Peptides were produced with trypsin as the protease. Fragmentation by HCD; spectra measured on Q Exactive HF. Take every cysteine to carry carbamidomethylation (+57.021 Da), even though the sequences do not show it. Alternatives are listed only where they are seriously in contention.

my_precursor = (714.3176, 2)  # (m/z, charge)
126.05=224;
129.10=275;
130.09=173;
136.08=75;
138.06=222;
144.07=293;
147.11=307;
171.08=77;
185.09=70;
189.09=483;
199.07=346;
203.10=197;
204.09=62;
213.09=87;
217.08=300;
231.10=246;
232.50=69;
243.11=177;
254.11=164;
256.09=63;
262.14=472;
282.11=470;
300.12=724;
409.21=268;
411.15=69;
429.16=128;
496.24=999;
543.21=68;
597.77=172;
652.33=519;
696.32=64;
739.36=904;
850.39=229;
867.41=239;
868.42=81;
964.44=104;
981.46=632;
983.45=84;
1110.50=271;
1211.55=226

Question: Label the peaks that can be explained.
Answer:
y1 147.11
y2 262.14
y3 409.21
y4 496.24
y6 652.33
y7 739.36
y9 981.46
y10 1110.50
y11 1211.55
b2 217.08
y1-18 129.10
y1-17 130.09
y8-17 850.39
y9-17 964.44
b2-18 199.07
b3-18 300.12
b4-18 429.16
b5-18 543.21
a2 189.09
int(TT-18) 185.09
int(TT) 203.10
int(TE-18) 213.09
int(TE) 231.10
int(NQ) 243.11

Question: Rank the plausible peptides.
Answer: DTTENQSGVSFDK (very strong, 99%)

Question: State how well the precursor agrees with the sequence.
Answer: Referenced to the computed m/z of 714.3179, the error is -0.4 ppm.

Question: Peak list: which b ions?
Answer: b2.

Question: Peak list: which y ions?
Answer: y1, y2, y3, y4, y6, y7, y9, y10 and y11.

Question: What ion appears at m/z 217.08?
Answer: The annotation at m/z 217.08 is b2, which stands for the first 2 residues (DT), charge 1+.